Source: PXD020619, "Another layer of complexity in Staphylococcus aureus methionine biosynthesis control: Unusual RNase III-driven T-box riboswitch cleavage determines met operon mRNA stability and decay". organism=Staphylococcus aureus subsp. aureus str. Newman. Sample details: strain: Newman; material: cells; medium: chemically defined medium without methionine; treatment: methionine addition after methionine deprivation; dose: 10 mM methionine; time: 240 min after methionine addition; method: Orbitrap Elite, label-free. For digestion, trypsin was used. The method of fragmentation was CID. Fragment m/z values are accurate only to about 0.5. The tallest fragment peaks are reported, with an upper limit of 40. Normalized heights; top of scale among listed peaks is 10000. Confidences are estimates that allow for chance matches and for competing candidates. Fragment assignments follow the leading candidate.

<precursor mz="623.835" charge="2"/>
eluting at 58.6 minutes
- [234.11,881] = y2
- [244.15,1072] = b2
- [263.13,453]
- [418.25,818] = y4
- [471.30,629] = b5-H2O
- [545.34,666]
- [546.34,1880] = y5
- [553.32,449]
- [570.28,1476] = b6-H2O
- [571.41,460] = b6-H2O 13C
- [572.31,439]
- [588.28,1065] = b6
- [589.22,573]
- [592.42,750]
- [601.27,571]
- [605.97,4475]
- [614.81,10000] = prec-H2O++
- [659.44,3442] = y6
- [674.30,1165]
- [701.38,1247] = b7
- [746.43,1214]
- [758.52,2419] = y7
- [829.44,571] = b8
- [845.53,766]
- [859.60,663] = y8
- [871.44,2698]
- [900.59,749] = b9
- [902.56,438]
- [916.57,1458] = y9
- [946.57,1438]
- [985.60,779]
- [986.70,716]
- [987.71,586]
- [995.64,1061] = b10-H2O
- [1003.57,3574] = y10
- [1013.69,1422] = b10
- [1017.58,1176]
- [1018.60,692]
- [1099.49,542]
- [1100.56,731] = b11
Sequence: (cam)-ADSGTVIQAISK
ID confidence: 0.55
Alternatives: AD(cam)SGTVIQAISK (confidence 0.15); something unlisted (confidence 0.30)
Localization is not certain.